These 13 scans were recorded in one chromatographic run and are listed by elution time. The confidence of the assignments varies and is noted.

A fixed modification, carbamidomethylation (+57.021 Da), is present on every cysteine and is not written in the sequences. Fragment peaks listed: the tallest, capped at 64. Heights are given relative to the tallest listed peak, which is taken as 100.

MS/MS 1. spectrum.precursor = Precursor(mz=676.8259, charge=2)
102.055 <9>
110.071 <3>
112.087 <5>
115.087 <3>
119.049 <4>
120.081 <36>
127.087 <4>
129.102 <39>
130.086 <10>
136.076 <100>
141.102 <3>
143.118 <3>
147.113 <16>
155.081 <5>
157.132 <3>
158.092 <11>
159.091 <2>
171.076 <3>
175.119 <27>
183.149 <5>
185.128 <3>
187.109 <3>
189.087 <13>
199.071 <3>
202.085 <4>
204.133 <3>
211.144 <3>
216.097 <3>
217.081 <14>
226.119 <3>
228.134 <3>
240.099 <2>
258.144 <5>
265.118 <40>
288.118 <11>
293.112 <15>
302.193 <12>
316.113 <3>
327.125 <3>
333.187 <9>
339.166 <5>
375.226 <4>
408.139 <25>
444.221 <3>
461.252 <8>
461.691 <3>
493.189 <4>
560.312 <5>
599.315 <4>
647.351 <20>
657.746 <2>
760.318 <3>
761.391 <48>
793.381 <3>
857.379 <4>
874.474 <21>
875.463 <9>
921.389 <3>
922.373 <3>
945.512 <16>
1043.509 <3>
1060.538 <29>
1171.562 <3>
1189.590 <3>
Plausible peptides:
1) YEDALNSVQSAR: 0.99
Precursor mass error: +0.3 ppm
Matched intensity: 62%
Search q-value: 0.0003
From protein: 60 kDa chaperonin (PTTT1_LOCUS29181, A0A8J9X3L6)
Protein positions: 259-270
Peak annotations: 102.055 is imm. E, 112.087 is imm. R-NH3, 136.076 is imm. Y, 157.132 is internal AL-CO, 158.092 is y_1-NH3, 175.119 is y_1, 185.128 is internal AL, 187.109 is internal SV, 216.097 is internal QS, 228.134 is internal LN, 265.118 is a_2, 293.112 is b_2, 316.113 is internal EDA, 333.187 is y_3, 408.139 is b_3, 444.221 is y_4-NH3, 461.252 is y_4, 560.312 is y_5, 647.351 is y_6, 761.391 is y_7, 874.474 is y_8, 945.512 is y_9, 1043.509 is y_10-NH3, 1060.538 is y_10, 1171.562 is y_11-H2O, 1189.590 is y_11

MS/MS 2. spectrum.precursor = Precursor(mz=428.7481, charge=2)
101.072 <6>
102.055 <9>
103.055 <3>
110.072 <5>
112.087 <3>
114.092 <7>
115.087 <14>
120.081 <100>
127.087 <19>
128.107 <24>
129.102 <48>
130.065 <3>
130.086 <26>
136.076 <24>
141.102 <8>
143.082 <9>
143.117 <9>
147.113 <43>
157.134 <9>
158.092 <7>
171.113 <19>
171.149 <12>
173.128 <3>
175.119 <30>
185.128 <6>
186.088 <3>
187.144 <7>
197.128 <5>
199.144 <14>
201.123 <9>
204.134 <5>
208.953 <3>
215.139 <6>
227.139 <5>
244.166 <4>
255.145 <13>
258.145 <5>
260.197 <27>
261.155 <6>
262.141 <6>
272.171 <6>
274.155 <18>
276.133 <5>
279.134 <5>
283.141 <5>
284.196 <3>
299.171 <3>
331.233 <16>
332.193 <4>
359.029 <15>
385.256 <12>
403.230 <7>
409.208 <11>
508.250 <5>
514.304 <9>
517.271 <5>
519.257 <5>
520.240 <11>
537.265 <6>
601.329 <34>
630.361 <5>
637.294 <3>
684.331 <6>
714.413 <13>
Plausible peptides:
1) AALSELPR: 0.99
Precursor mass error: +0.3 ppm
Matched intensity: 21%
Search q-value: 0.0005
From protein: Uncharacterized protein (PHATRDRAFT_48573, B7G7Q5)
Protein positions: 557-564
Peak annotations: 102.055 is imm. E, 112.087 is imm. R-NH3, 115.087 is a_2, 143.082 is b_2, 158.092 is y_1-NH3, 175.119 is y_1, 255.145 is y_2-NH3, 272.171 is y_2, 385.256 is y_3, 514.304 is y_4, 601.329 is y_5, 714.413 is y_6

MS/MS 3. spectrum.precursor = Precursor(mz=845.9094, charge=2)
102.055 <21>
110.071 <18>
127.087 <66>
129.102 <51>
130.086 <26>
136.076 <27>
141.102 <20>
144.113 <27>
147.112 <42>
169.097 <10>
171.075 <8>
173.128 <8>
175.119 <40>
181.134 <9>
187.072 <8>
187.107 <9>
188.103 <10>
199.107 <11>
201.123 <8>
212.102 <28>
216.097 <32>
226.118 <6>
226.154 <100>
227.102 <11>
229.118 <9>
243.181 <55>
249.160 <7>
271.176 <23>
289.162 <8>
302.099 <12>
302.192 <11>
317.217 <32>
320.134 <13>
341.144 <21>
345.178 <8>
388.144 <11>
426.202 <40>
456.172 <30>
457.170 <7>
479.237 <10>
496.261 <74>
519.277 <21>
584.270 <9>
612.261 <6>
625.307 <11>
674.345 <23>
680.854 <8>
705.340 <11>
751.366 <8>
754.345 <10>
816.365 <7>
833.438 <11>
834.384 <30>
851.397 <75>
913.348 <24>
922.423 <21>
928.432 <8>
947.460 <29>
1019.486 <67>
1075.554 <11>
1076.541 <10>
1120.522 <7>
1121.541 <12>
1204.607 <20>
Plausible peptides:
1) NTDGVEKIEADSDGLK: 0.99
Precursor mass error: -0.9 ppm
Matched intensity: 26%
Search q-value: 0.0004
From protein: Glutathione reductase (Gsr_2, B7FZC3)
Protein positions: 242-257
Peak annotations: 102.055 is imm. E, 129.102 is y_1-H2O, 130.086 is y_1-NH3, 147.112 is y_1, 188.103 is a_2, 216.097 is b_2, 317.217 is y_3, 388.144 is b_4, 519.277 is y_5, 680.854 is y_13++, 705.340 is y_7, 816.365 is y_8-H2O, 834.384 is y_8, 947.460 is y_9, 1075.554 is y_10, 1204.607 is y_11

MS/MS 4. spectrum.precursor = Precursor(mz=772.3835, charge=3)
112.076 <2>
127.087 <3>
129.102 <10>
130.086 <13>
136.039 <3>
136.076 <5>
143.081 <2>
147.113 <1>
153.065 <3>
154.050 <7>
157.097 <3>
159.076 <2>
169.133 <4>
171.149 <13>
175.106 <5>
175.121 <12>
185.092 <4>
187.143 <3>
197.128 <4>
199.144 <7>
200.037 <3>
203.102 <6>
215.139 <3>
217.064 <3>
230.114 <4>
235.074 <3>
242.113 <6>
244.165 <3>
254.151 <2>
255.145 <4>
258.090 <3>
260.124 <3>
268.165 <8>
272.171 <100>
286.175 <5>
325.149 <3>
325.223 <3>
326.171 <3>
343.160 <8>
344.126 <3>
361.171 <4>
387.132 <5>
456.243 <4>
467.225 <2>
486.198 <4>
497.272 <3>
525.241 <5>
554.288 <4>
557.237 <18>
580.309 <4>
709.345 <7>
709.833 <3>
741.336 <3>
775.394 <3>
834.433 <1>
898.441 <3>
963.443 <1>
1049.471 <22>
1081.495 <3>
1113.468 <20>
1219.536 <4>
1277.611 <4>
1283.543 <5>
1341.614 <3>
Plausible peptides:
1) TTGTITQPVKGDGPPM[Oxidation]AM[Oxidation]IDPR: 0.60
2) another sequence or form: 0.40
Peak annotations: 175.106 is a_2, 175.121 is y_1, 185.092 is b_2-H2O, 203.102 is b_2, 242.113 is b_3-H2O, 255.145 is y_2-NH3, 260.124 is b_3, 272.171 is y_2, 325.223 is internal PVK, 326.171 is internal IDP, 343.160 is b_4-H2O, 361.171 is b_4, 456.243 is b_5-H2O, 497.272 is internal PVKGD, 898.441 is y_8-CH4SO
Likely also present: VVSM[Oxidation]PCM[Oxidation]ELYER (2+, m/z 773.34): 199.144 is b_2, 286.175 is b_3, 467.225 is y_3, 580.309 is y_4, 709.345 is y_5, 1113.468 is y_8

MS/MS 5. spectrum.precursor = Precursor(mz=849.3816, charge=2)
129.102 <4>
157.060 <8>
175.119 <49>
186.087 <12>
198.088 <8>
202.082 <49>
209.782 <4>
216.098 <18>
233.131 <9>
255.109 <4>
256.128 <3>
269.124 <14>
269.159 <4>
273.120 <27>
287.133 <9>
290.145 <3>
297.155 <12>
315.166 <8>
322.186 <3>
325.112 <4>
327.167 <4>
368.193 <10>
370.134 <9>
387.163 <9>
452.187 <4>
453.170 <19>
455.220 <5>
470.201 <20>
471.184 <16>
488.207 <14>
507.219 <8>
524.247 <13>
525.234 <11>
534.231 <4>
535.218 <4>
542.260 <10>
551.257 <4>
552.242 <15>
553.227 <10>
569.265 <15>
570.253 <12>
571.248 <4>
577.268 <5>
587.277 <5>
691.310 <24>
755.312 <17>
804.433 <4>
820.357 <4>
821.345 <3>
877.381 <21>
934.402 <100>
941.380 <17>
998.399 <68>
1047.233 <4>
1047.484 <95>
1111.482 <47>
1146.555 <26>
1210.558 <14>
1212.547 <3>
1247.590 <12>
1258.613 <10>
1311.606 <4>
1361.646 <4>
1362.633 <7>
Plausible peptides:
1) SNANTVIGGEGGGFM[Oxidation]DR: 0.99
Precursor mass error: +0.7 ppm
Matched intensity: 74%
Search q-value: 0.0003
From protein: Uncharacterized protein (PTTT1_LOCUS37578, A0A8J9SBM9)
Protein positions: 245-261
Peak annotations: 175.119 is y_1, 186.087 is internal NA, 198.088 is internal NT-H2O, 202.082 is b_2, 216.098 is internal NT, 255.109 is b_3-H2O, 269.124 is internal ANT-H2O, 273.120 is b_3, 287.133 is internal ANT, 290.145 is y_2, 297.155 is internal NTV-H2O, 315.166 is internal NTV, 370.134 is b_4-NH3, 387.163 is b_4, 470.201 is b_5-H2O, 488.207 is b_5, 569.265 is b_6-H2O, 570.253 is b_6-NH3, 587.277 is b_6, 755.312 is y_7, 820.357 is y_8-CH4SO, 877.381 is y_9-CH4SO, 934.402 is y_10-CH4SO, 941.380 is y_9, 998.399 is y_10, 1047.484 is y_11-CH4SO, 1111.482 is y_11, 1146.555 is y_12-CH4SO, 1210.558 is y_12, 1311.606 is y_13, 1361.646 is y_14-CH4SO

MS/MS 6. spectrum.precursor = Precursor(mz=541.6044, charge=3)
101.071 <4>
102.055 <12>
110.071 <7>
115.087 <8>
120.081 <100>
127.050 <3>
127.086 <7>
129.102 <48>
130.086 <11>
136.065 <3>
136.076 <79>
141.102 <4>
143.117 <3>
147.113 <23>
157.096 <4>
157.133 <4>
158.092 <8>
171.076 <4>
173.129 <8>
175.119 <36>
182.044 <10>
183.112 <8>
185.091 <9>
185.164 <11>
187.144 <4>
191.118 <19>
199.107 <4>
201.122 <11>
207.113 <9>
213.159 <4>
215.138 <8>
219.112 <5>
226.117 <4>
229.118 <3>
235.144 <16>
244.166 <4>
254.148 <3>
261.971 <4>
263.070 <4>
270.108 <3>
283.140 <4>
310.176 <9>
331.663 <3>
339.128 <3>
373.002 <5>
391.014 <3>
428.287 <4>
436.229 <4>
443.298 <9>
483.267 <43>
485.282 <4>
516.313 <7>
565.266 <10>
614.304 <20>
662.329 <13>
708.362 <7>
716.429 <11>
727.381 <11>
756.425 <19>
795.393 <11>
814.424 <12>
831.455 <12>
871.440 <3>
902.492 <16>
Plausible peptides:
1) FASDGDKADSIELVR: 0.90
Precursor mass error: -2.1 ppm
Matched intensity: 31%
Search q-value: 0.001
From protein: Glutamine--fructose-6-phosphate aminotransferase [isomerizing] (GFA1, B7G6T5)
Protein positions: 31-45
Peak annotations: 102.055 is imm. E, 120.081 is imm. F, 158.092 is y_1-NH3, 175.119 is y_1, 191.118 is a_2, 219.112 is b_2, 516.313 is y_4, 716.429 is y_6, 814.424 is y_7-NH3, 831.455 is y_7, 902.492 is y_8

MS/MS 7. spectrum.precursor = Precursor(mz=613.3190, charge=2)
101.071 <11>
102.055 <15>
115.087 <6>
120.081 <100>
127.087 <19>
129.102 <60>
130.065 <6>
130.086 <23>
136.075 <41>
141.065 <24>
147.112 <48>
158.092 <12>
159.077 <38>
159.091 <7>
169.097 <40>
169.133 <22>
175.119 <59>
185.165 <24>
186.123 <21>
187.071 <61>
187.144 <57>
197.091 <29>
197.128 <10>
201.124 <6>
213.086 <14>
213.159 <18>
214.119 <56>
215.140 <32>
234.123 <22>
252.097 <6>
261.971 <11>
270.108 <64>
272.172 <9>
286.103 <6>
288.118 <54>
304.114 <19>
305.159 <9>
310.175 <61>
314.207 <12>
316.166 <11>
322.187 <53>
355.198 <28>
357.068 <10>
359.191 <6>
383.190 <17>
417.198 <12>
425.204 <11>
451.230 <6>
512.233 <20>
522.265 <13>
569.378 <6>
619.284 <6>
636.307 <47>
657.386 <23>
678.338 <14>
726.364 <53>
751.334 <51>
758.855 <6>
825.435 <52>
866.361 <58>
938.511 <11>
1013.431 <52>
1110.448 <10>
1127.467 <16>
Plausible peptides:
1) GETIVLTSDYK: 0.99
Precursor mass error: -0.3 ppm
Matched intensity: 39%
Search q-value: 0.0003
From protein: Pyruvate kinase (PK3, Q2TSW8)
Protein positions: 118-128
Peak annotations: 102.055 is imm. E, 129.102 is y_1-H2O, 130.086 is y_1-NH3, 136.075 is imm. Y, 147.112 is y_1, 159.077 is a_2, 187.071 is b_2, 270.108 is b_3-H2O, 286.103 is internal TSD-H2O, 288.118 is b_3, 304.114 is internal TSD, 310.175 is y_2, 314.207 is internal TIV, 383.190 is b_4-H2O, 417.198 is internal LTSD, 425.204 is y_3, 512.233 is y_4, 726.364 is y_6, 825.435 is y_7, 938.511 is y_8

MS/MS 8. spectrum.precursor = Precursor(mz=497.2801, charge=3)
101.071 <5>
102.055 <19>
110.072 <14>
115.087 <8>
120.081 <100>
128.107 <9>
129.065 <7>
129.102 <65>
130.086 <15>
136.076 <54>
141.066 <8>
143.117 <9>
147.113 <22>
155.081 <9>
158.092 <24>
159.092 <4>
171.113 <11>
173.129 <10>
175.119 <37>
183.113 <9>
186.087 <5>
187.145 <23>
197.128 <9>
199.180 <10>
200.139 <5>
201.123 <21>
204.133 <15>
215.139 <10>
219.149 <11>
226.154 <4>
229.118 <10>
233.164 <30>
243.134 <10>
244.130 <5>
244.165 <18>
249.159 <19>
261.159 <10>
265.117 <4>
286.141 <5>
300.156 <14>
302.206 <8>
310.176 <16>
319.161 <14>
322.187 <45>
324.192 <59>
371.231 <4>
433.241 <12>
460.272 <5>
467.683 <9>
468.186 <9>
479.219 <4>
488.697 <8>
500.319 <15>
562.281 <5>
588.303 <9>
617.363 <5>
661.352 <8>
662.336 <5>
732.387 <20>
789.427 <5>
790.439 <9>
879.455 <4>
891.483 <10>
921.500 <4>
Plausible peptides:
1) LYTIQEEIGAKPK: 0.90
Precursor mass error: -0.2 ppm
Matched intensity: 24%
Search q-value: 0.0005
From protein: Uncharacterized protein (PTTT1_LOCUS51693, A0A8J9SXA9)
Protein positions: 19-31
Peak annotations: 101.071 is imm. Q, 102.055 is imm. E, 129.102 is y_1-H2O, 130.086 is y_1-NH3, 136.076 is imm. Y, 147.113 is y_1, 226.154 is y_2-H2O, 244.165 is y_2, 249.159 is a_2, 500.319 is y_5
Likely also present: IFDALSQAK (2+, m/z 496.77): 261.159 is b_2, 433.241 is y_4, 617.363 is y_6, 732.387 is y_7, 879.455 is y_8

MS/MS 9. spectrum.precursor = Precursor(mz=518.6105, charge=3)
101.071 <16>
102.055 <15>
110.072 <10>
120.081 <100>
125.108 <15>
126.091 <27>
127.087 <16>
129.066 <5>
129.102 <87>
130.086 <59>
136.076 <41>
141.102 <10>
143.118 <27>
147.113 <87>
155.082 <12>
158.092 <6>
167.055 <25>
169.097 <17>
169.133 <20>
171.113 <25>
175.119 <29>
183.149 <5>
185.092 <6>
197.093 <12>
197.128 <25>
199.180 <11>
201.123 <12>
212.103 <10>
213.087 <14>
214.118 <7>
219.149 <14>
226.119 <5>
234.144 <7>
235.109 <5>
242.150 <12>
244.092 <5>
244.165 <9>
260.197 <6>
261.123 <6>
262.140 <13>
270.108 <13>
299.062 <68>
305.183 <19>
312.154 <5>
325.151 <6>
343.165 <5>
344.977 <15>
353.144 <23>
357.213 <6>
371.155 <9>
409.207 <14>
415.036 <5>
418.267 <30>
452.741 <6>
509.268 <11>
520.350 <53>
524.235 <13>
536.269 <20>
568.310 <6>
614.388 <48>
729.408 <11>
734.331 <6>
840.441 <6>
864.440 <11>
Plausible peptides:
1) VNPDGTIQDPVLGTK: 0.90
Precursor mass error: -0.0 ppm
Matched intensity: 34%
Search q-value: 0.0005
From protein: Rieske domain-containing protein (PTTT1_LOCUS2448, A0A8J9X0V7)
Protein positions: 55-69
Peak annotations: 101.071 is imm. Q, 129.102 is y_1-H2O, 130.086 is y_1-NH3, 147.113 is y_1, 197.093 is b_2-NH3, 201.123 is y_4-NH3++, 214.118 is b_2, 270.108 is internal PDG, 305.183 is y_3, 312.154 is internal DPV, 371.155 is internal PDGT, 418.267 is y_4, 614.388 is y_6, 729.408 is y_7, 840.441 is y_8-NH3

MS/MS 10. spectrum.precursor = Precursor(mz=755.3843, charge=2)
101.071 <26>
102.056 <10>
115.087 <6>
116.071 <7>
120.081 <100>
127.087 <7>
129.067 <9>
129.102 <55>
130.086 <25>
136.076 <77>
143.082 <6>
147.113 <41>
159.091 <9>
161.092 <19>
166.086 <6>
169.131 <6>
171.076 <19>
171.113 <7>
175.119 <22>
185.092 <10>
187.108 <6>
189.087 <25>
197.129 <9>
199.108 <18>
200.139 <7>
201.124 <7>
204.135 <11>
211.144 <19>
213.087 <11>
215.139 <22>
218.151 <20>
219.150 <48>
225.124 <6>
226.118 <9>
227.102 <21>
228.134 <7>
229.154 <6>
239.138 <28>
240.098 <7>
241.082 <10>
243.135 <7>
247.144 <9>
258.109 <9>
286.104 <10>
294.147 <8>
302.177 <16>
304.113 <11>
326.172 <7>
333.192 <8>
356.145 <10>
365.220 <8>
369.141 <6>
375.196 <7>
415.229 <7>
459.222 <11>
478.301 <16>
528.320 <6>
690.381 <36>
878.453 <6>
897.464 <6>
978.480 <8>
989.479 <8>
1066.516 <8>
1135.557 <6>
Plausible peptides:
1) FVQEQSTPDLFAK: 0.99
Precursor mass error: +1.9 ppm
Matched intensity: 44%
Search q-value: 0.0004
From protein: DUF2267 domain-containing protein (PTTT1_LOCUS55630, A0A8J9TGE1)
Protein positions: 29-41
Peak annotations: 101.071 is imm. Q, 102.056 is imm. E, 120.081 is imm. F, 129.102 is y_1-H2O, 130.086 is y_1-NH3, 147.113 is y_1, 200.139 is y_2-H2O, 201.124 is y_2-NH3, 218.151 is y_2, 219.150 is a_2, 247.144 is b_2, 326.172 is internal PDL, 365.220 is y_3, 375.196 is b_3, 478.301 is y_4, 690.381 is y_6, 878.453 is y_8, 989.479 is y_9-NH3, 1135.557 is y_10

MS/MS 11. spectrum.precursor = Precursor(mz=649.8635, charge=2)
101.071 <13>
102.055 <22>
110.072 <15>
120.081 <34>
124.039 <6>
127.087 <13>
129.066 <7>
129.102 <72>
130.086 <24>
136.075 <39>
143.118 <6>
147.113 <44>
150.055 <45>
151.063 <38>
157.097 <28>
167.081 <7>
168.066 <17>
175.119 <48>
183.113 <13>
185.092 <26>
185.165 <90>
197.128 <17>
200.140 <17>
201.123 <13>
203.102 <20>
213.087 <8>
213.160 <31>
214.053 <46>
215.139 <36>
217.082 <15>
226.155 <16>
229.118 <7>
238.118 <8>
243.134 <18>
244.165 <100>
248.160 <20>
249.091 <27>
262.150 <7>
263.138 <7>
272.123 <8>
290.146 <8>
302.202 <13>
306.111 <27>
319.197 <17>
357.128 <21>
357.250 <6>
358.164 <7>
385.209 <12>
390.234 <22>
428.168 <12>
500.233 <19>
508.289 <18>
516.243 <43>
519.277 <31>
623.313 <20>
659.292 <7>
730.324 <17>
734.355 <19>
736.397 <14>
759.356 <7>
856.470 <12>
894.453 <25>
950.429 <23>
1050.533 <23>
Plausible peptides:
1) VLTEDEIAAIPK: 0.90
Precursor mass error: -0.4 ppm
Matched intensity: 30%
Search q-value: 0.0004
From protein: Gamma carbonic anhydrase family protein (PHATRDRAFT_35304, B7FY50)
Protein positions: 139-150
Peak annotations: 102.055 is imm. E, 129.102 is y_1-H2O, 130.086 is y_1-NH3, 147.113 is y_1, 185.165 is a_2, 213.160 is b_2, 226.155 is y_2-H2O, 244.165 is y_2, 357.250 is y_3, 385.209 is internal EIAA, 856.470 is y_8

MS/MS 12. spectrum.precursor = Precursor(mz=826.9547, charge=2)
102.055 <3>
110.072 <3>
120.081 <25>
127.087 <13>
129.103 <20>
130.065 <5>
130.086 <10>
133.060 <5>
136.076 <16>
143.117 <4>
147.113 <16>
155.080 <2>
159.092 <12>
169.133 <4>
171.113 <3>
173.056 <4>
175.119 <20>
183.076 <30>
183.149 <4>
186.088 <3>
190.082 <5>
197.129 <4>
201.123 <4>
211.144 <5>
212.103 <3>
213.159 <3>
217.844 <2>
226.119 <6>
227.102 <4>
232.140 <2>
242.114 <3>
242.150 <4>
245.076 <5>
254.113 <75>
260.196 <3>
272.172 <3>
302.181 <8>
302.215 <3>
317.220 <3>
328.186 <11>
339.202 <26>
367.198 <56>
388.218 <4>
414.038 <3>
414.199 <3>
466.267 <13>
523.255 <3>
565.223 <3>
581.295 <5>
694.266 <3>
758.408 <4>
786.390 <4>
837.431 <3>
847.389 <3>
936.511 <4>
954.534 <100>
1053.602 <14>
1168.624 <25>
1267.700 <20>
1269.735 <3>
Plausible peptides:
1) IM[Oxidation]IEPVADVLGINPR: 0.90
Precursor mass error: -1.1 ppm
Matched intensity: 27%
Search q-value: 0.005
From protein: phosphoserine phosphatase (PTTT1_LOCUS46001, A0A8J9TCF7)
Protein positions: 128-142
Peak annotations: 102.055 is imm. E, 175.119 is y_1, 197.129 is b_2-CH4SO, 272.172 is y_2, 328.186 is internal DVL, 954.534 is y_9, 1053.602 is y_10, 1267.700 is b_12

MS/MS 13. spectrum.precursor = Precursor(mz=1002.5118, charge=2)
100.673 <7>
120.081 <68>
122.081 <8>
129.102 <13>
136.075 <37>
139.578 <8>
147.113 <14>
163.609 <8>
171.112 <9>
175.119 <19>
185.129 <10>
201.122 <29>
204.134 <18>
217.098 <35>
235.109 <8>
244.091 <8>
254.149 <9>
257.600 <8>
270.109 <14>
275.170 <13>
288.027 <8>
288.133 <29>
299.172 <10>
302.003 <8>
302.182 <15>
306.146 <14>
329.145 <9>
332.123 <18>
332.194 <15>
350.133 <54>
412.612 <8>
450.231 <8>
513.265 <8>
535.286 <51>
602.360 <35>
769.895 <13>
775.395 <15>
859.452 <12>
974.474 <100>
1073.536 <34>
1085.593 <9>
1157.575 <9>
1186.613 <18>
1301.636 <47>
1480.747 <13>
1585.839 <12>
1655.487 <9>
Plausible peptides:
1) FSALANVDIVPCDISVAGR: 0.90
Precursor mass error: -2.8 ppm
Matched intensity: 51%
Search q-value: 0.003
From protein: Isocitrate dehydrogenase (NADP(+)) (PHATRDRAFT_45017, B7FVA8)
Protein positions: 99-117
Peak annotations: 120.081 is imm. F, 171.112 is internal VA, 175.119 is y_1, 185.129 is internal AL, 201.122 is internal IS, 217.098 is b_2-H2O, 235.109 is b_2, 288.133 is b_3-H2O, 299.172 is internal LAN, 306.146 is b_3, 329.145 is internal NVD, 602.360 is y_6, 974.474 is y_9, 1073.536 is y_10, 1186.613 is y_11, 1301.636 is y_12

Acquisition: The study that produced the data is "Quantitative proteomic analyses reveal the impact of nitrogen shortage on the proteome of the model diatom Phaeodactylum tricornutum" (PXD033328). Source organism: Phaeodactylum tricornutum. The digesting enzyme was trypsin. Measured on Q Exactive HF (HCD).